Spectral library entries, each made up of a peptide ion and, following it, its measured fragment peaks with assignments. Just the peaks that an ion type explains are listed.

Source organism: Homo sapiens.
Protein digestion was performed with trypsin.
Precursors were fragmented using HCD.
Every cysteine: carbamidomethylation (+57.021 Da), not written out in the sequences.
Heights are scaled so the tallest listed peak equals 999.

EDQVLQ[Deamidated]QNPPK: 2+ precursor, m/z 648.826
(129.1024; 774) y1-H2O;
(130.0861; 57) y1-NH3;
(147.1127; 159) y1;
(227.0664; 191) b2-H2O;
(244.1661; 232) y2;
(245.0762; 52) b2;
(323.2073; 91) y3-H2O;
(341.2188; 999) y3;
(355.1254; 451) b3-H2O;
(373.1362; 221) b3;
(455.2591; 80) y4;
(472.2030; 72) b4;
(583.3213; 56) y5;
(712.3658; 265) y6;
(825.4482; 465) y7;
(924.5138; 126) y8
P(correct): 0.95